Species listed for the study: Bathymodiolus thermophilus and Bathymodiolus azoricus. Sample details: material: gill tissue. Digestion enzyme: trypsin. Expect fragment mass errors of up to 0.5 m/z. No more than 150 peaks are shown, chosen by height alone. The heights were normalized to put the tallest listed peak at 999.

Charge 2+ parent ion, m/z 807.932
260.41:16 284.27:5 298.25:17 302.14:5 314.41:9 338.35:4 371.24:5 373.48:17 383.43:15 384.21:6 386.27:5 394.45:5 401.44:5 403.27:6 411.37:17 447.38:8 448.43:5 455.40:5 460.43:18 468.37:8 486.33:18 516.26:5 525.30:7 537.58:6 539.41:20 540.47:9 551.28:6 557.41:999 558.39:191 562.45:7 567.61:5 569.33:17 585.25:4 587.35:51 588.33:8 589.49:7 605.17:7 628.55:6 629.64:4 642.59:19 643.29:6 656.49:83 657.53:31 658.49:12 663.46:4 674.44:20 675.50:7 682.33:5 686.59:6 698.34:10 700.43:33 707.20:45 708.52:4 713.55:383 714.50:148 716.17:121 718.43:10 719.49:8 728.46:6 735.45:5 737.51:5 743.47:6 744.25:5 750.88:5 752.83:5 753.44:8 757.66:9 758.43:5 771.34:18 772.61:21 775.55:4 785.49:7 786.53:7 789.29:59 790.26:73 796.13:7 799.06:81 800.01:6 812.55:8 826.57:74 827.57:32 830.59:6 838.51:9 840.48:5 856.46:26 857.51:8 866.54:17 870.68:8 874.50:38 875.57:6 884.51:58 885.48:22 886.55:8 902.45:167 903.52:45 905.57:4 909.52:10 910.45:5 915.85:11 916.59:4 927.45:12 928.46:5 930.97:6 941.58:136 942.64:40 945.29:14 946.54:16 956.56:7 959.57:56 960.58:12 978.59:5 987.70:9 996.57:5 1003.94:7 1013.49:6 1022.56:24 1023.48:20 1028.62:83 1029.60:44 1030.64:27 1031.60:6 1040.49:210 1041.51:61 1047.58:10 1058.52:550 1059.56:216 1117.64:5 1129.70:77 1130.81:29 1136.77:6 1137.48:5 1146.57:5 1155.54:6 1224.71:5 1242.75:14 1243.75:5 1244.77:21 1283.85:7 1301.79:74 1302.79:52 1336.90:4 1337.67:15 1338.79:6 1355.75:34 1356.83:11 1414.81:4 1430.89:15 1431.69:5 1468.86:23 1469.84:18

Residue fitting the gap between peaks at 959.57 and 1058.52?
The interval measures 98.95 and matches valine (V), residue mass 99.07.

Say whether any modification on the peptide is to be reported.
No, none.

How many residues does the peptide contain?
16 residues in total.

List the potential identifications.
ALEGDTSDIGVPSIIK
Certainty: confident

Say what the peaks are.
557.41 y(5) | 656.49 y(6) | 713.55 y(7) | 826.57 y(8) | 941.58 y(9) | 1028.62 y(10) | 1129.70 y(11) | 1244.77 y(12) | 1301.79 y(13) | 716.17 y(14)++ | 772.61 y(15)++ | 587.35 b(6) | 789.29 b(8) | 902.45 b(9) | 959.57 b(10) | 1058.52 b(11) | 1355.75 b(14) | 1468.86 b(15) | 539.41 y(5)-H2O | 884.51 b(9)-H2O | 1040.49 b(11)-H2O | 874.50 a(9) | 799.06 parent-H2O++ | 540.47 y(5)-H2O isotope | 558.39 y(5) isotope | 588.33 b(6) isotope | 657.53 y(6) isotope | 714.50 y(7) isotope | 827.57 y(8) isotope | 885.48 b(9)-H2O isotope | 903.52 b(9) isotope | 942.64 y(9) isotope | 960.58 b(10) isotope | 1029.60 y(10) isotope | 1041.51 b(11)-H2O isotope | 1059.56 b(11) isotope | 1130.81 y(11) isotope | 1302.79 y(13) isotope | 1356.83 b(14) isotope | 1469.84 b(15) isotope